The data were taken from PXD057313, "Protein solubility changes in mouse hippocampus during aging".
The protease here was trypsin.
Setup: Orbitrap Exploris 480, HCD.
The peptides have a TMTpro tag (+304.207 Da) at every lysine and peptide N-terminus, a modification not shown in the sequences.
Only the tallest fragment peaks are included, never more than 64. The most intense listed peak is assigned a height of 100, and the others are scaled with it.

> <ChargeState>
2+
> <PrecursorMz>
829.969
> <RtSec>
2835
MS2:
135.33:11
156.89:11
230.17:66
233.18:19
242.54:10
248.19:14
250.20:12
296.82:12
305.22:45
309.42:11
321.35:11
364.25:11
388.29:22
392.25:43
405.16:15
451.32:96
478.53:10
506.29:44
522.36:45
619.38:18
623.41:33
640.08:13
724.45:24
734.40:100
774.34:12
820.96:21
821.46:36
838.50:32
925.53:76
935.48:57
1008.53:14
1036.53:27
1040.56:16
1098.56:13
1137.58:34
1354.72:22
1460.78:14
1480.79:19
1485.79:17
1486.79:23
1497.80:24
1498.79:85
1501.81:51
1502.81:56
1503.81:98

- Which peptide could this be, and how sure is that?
  * SNLDSNTTAK: secure

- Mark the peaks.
  y_1 +K: 451.32
y_2 +A: 522.36
y_3 +T: 623.41
y_4 +T: 724.45
y_5 +N: 838.50
y_6 +S: 925.53
y_7 +D: 1040.56
b_1 +S: 392.25
b_2 +N: 506.29
b_3 +L: 619.38
b_4 +D: 734.40
b_6 +SN: 935.48
b_7 +T: 1036.53
b_8 +T: 1137.58
a_1: 364.25
a_7: 1008.53
p-H2O^2: 820.96
p-NH3^2: 821.46
cleaved tag: 305.22

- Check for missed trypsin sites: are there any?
  None.

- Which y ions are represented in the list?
  y1, y2, y3, y4, y5, y6 and y7.